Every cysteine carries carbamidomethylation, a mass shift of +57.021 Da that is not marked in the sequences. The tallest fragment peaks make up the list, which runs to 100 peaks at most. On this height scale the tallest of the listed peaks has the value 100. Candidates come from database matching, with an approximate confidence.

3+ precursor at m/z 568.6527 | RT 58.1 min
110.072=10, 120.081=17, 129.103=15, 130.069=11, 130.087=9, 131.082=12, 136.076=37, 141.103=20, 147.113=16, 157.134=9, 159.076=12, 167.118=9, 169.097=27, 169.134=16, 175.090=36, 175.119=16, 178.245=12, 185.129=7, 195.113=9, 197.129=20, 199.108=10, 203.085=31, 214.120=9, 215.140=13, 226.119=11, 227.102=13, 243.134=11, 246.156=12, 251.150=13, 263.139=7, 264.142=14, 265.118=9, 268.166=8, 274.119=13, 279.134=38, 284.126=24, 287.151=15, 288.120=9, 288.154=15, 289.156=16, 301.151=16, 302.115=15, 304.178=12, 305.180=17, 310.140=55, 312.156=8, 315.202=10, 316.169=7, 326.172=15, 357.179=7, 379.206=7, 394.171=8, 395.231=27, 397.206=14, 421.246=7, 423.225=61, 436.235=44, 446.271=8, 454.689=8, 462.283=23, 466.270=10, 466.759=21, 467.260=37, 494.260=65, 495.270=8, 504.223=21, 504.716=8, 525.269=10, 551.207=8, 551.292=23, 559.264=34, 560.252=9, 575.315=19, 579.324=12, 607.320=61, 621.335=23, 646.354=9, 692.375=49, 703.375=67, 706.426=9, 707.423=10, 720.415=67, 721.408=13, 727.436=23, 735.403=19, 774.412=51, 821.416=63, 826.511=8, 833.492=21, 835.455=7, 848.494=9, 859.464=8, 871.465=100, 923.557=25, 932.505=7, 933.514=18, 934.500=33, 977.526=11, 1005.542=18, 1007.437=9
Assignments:
| m/z | ion |
|---|---|
| 175.119 | y1 +R |
| 246.156 | y2 +A |
| 575.315 | y5 +SLE |
| 646.354 | y6 +A |
| 703.375 | y7 +G |
| 774.412 | y8 +A |
| 871.465 | y9 +P |
| 436.235 | y9²⁺ |
| 251.150 | b2 +LH |
| 379.206 | b3 +Q |
| 607.320 | b5 +DI |
| 833.492 | b7 +II |
| 579.324 | a5 |
| 226.119 | int(PAG) |
| 357.179 | int(QDI) |
| 110.072 | H immonium |
Peptide call: LHQDIIIPAGASLEAR (high)
Elemental formula: C75H126N22O23
Theoretical neutral mass: 1702.9366 Da
Intensity explained: 23%
Backbone bonds with an ion: 10 of 15
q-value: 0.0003
Measured neutral mass: 1702.936 Da
Probably mixed in: VNPVDIIAPAK, charge 2, m/z 568.84; its peaks: y1 147.113, b2 214.120, y3 315.202, b5 525.269, y7 727.436, y9 923.557

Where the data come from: The sample analysed here came from Moorella thermoacetica ATCC 39073. Sample details: strain: ATCC 39073. Proteins were proteolysed with trypsin. MS instrument: Orbitrap Fusion Lumos | fragmentation: HCD.